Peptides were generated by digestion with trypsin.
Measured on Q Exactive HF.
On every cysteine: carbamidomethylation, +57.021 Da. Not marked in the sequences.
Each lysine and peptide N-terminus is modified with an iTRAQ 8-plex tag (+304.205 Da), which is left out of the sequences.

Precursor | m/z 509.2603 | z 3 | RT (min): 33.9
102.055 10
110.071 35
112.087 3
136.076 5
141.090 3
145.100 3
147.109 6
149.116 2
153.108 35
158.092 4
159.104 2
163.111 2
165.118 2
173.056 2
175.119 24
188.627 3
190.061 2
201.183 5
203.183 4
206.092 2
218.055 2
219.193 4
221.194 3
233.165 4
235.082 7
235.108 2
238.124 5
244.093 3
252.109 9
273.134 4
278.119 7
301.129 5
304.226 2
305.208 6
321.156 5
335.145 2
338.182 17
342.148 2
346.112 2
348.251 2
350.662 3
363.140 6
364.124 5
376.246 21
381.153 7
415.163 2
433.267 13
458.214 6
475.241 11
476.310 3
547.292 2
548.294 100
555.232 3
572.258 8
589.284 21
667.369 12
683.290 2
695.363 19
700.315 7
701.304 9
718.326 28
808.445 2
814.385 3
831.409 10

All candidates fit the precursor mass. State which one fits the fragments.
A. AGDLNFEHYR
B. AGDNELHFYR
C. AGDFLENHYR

C fits best.

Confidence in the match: almost certain
Peak identities: 548.294 is b3, 110.071 is imm. H, 718.326 is y5, 175.119 is y1, 376.246 is b1, 589.284 is y4, 695.363 is b4, 338.182 is y2, 433.267 is b2, 667.369 is a4, 475.241 is y3, 102.055 is imm. E, 831.409 is y6, 701.304 is y5-NH3, 252.109 is internal NH, 572.258 is y4-NH3, 381.153 is internal ENH, 700.315 is y5-H2O, 363.140 is internal ENH-H2O, 458.214 is y3-NH3, 238.124 is y3²⁺, 136.076 is imm. Y, 321.156 is y2-NH3, 301.129 is internal HY, 158.092 is y1-NH3, 273.134 is internal HY-CO, 244.093 is internal EN, 112.087 is imm. R-NH3, 814.385 is y6-NH3, 350.662 is y5-H2O²⁺, 808.445 is b5, 348.251 is a1, 173.056 is internal GD